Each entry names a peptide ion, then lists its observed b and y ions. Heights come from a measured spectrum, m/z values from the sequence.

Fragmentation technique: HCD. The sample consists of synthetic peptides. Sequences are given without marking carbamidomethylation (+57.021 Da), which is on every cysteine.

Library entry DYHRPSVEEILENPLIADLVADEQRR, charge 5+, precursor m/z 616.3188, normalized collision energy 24
294.66 10 = y(4)++
429.23 10 = y(11)+++
437.23 10 = y(7)++
490.24 20 = b(12)+++
493.77 50 = y(8)++
499.28 260 = y(13)+++
528.25 40 = b(13)+++
537.29 20 = y(14)+++
551.29 110 = y(9)++
557.25 150 = b(9)++
560.61 20 = b(14)+++
572.26 20 = b(4)
586.80 450 = y(10)++
588.32 30 = y(4)
613.79 330 = b(10)++
643.35 999 = y(11)++
670.34 180 = b(11)++
699.89 140 = y(12)++
734.86 270 = b(12)++
748.41 300 = y(13)++
791.88 599 = b(13)++
805.44 60 = y(14)++
840.40 20 = b(14)++
869.96 20 = y(15)++
896.95 30 = b(15)++
1113.50 20 = b(9)
1226.58 20 = b(10)

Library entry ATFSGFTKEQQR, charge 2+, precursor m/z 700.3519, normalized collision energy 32
173.09 200 = b(2)
175.12 350 = y(1)
303.18 90 = y(2)
320.16 50 = b(3)
395.21 70 = y(6)++
407.19 40 = b(4)
431.24 300 = y(3)
464.21 50 = b(5)
468.75 80 = y(7)++
497.26 270 = y(8)++
540.78 839 = y(9)++
560.28 450 = y(4)
614.31 999 = y(10)++
664.83 440 = y(11)++
688.37 480 = y(5)
789.42 869 = y(6)
936.49 390 = y(7)
993.51 819 = y(8)
1080.54 889 = y(9)
1227.61 260 = y(10)

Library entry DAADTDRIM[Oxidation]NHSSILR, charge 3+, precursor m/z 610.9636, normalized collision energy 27
175.12 75 = y(1)
187.07 712 = b(2)
258.11 162 = b(3)
356.71 87 = y(6)++
373.14 75 = b(4)
401.29 12 = y(3)
413.73 37 = y(7)++
474.18 25 = b(5)
487.25 125 = y(8)++
488.32 150 = y(4)
503.22 12 = b(9)++
543.79 25 = y(9)++
575.35 337 = y(5)
589.21 25 = b(6)
621.84 187 = y(10)++
628.77 137 = b(11)++
672.29 75 = b(12)++
679.35 150 = y(11)++
715.80 12 = b(13)++
729.88 350 = y(12)++
745.31 25 = b(7)
772.34 25 = b(14)++
787.39 737 = y(13)++
822.91 999 = y(14)++
826.45 50 = y(7)
828.89 37 = b(15)++
858.40 37 = b(8)
1005.43 12 = b(9)
1119.47 25 = b(10)

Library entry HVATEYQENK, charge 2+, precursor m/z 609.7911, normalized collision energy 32
147.11 120 = y(1)
237.13 789 = b(2)
261.16 290 = y(2)
308.17 40 = b(3)
390.20 120 = y(3)
518.26 90 = y(4)
538.26 220 = b(5)
681.32 160 = y(5)
701.33 190 = b(6)
810.36 120 = y(6)
829.38 140 = b(7)
911.41 130 = y(7)
958.43 160 = b(8)
982.45 999 = y(8)
1072.47 60 = b(9)
1081.52 360 = y(9)

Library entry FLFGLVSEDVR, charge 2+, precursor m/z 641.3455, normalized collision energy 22
175.12 30 = y(1)
261.16 609 = b(2)
274.19 100 = y(2)
389.21 40 = y(3)
408.23 150 = b(3)
409.22 30 = y(7)++
465.25 130 = b(4)
511.27 729 = y(9)++
518.26 100 = y(4)
567.81 70 = y(10)++
578.33 320 = b(5)
605.29 719 = y(5)
677.40 240 = b(6)
704.36 799 = y(6)
764.43 30 = b(7)
817.44 170 = y(7)
874.46 569 = y(8)
893.48 10 = b(8)
1008.50 50 = b(9)
1021.53 999 = y(9)
1107.57 10 = b(10)
1134.62 20 = y(10)

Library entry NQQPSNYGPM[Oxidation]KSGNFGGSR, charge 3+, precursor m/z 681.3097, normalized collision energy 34
175.12 210 = y(1)
243.11 999 = b(2)
262.15 26 = y(2)
319.17 66 = y(3)
371.17 355 = b(3)
376.19 250 = y(4)
455.23 92 = y(9)++
523.26 184 = y(5)
528.75 39 = y(10)++
577.27 210 = y(11)++
605.79 381 = y(12)++
637.31 171 = y(6)
687.32 237 = y(13)++
694.33 447 = y(7)
744.34 145 = y(14)++
781.36 868 = y(8)
787.85 197 = y(15)++
836.38 999 = y(16)++
909.45 315 = y(9)
1153.54 145 = y(11)
1210.56 223 = y(12)
1373.63 26 = y(13)

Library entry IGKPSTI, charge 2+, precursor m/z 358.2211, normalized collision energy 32
132.10 220 = y(1)
171.11 40 = b(2)
233.15 160 = y(2)
299.21 30 = b(3)
320.18 60 = y(3)
417.23 999 = y(4)
545.33 90 = y(5)
584.34 120 = b(6)
602.35 619 = y(6)

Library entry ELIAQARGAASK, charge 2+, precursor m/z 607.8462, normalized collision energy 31
147.11 194 = y(1)
234.14 264 = y(2)
243.13 624 = b(2)
305.18 111 = y(3)
356.22 153 = b(3)
427.26 42 = b(4)
430.24 153 = y(9)++
433.24 28 = y(5)
486.78 430 = y(10)++
543.32 180 = y(11)++
660.38 236 = y(7)
788.44 319 = y(8)
859.47 999 = y(9)
910.51 83 = b(9)
972.56 555 = y(10)
981.55 208 = b(10)
1068.58 153 = b(11)

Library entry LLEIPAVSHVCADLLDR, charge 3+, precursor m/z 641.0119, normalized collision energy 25
175.12 20 = y(1)
227.18 200 = b(2)
356.22 260 = b(3)
469.30 50 = b(4)
516.31 20 = y(4)
593.29 20 = y(10)++
642.82 20 = y(11)++
678.34 20 = y(12)++
726.87 999 = y(13)++
783.41 170 = y(14)++
847.93 410 = y(15)++
862.41 20 = y(7)
904.47 40 = y(16)++
961.48 20 = y(8)
1098.54 10 = y(9)
1185.57 20 = y(10)

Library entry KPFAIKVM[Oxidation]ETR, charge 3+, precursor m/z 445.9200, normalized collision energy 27
175.12 20 = y(1)
226.15 40 = b(2)
276.17 130 = y(2)
326.16 30 = y(5)++
390.21 60 = y(6)++
392.76 10 = b(7)++
405.21 40 = y(3)
444.26 20 = b(4)
446.75 70 = y(7)++
482.27 190 = y(8)++
552.24 100 = y(4)
555.80 390 = y(9)++
557.34 70 = b(5)
604.33 999 = y(10)++
651.31 130 = y(5)
685.44 30 = b(6)
779.41 120 = y(6)
892.49 60 = y(7)
963.53 70 = y(8)
1110.60 20 = y(9)

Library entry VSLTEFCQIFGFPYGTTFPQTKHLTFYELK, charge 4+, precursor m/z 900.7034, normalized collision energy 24
530.28 53 = b(5)
677.35 53 = b(6)
724.38 894 = y(18)+++
752.91 53 = y(12)++
773.40 158 = y(19)+++
826.45 105 = y(13)++
841.43 105 = y(21)+++
876.97 53 = y(14)++
896.44 105 = b(23)+++
927.49 105 = y(15)++
956.00 263 = y(16)++
965.44 105 = b(8)
1037.54 158 = y(17)++
1078.52 158 = b(9)
1086.06 999 = y(18)++
1159.60 105 = y(19)++
1188.11 210 = y(20)++
1261.64 158 = y(21)++
1282.61 158 = b(11)
1429.68 105 = b(12)
1504.82 53 = y(12)